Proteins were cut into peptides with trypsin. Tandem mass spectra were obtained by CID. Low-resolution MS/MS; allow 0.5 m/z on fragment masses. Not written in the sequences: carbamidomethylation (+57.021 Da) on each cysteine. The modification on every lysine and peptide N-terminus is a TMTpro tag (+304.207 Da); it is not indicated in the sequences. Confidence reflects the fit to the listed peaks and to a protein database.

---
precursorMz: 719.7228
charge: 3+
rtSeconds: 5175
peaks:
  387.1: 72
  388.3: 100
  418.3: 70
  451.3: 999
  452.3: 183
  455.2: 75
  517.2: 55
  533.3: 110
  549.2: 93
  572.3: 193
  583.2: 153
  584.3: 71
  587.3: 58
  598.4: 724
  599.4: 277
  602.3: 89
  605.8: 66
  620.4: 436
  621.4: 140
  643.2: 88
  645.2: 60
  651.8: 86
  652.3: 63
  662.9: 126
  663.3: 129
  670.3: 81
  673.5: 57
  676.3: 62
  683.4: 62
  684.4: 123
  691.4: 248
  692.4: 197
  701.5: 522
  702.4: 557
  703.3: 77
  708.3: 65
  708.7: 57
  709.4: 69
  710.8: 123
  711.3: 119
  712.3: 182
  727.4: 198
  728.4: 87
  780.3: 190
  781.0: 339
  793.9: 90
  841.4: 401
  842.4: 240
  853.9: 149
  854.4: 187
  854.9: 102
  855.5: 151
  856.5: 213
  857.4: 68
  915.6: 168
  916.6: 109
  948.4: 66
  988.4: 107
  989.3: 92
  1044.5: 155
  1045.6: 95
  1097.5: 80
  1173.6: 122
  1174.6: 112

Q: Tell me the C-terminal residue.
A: Lysine, K.

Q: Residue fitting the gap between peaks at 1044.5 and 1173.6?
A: Delta = 129.1; match: glutamate (E) (residue mass 129.0).

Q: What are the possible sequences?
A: LDSVPVEEQEEFK
Match confidence: very strong, 99%

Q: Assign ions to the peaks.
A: 451.3 = y1; 598.4 = y2; 727.4 = y3; 856.5 = y4; 418.3 = b1; 533.3 = b2; 620.4 = b3; 915.6 = b6; 1044.5 = b7; 1173.6 = b8; 587.3 = b8²⁺; 651.8 = b9²⁺; 780.3 = b11²⁺; 853.9 = b12²⁺; 709.4 = y3-H2O; 602.3 = b3-H2O; 701.5 = b4-H2O; 691.4 = a4; 452.3 = y1 M+1; 599.4 = y2 M+1; 621.4 = b3 M+1; 728.4 = y3 M+1; 857.4 = y4 M+1; 916.6 = b6 M+1; 1045.6 = b7 M+1; 1174.6 = b8 M+1

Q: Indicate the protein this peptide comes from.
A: Kinetochore protein Nuf2 (NUF2, Q9BZD4), residues 169 to 181.